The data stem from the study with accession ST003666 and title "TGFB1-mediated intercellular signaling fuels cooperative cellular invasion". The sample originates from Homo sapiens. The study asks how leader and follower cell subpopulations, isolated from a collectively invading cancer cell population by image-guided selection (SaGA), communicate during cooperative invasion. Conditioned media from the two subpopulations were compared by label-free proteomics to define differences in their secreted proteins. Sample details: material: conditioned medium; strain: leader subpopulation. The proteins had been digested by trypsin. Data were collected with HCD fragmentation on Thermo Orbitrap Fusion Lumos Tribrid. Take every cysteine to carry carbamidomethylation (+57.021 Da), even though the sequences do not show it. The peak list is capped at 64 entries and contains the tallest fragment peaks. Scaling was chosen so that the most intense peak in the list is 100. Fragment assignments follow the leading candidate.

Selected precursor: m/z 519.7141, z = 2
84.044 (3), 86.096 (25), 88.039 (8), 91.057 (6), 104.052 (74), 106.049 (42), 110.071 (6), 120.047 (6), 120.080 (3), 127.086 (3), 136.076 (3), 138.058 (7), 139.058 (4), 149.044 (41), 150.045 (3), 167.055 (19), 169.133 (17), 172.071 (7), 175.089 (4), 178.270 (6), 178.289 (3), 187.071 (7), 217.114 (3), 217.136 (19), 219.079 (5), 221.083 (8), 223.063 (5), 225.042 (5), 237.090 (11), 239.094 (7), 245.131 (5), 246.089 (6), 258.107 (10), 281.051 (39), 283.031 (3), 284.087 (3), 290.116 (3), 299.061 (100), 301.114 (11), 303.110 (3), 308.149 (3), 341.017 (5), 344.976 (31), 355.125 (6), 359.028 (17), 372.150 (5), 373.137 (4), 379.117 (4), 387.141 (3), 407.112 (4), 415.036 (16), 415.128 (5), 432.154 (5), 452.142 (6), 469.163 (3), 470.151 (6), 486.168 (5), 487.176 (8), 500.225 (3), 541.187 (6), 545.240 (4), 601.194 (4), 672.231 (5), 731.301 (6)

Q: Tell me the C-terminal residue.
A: It is serine (S).

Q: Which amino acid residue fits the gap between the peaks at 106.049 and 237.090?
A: The two peaks differ by 131.041; this matches methionine (M), residue mass 131.040.

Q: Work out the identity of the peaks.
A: 106.049 [y(1)], 237.090 [y(2)], 245.131 [b(2)], 545.240 [b(5)], 731.301 [b(7)], 88.039 [y(1)-H2O], 219.079 [y(2)-H2O], 290.116 [y(3)-H2O], 217.136 [a(2)], 258.107 [internal GEA], 301.114 [internal NGE], 303.110 [internal MNG], 372.150 [internal NGEA], 373.137 [internal GEAD], 432.154 [internal MNGE], 84.044 [imm(E-H2O)], 86.096 [imm(L/I)], 104.052 [imm(M)]

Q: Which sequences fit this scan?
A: IMNGEADAMS
Chance of being right: 0.99

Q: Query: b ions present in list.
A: b2, b5 and b7.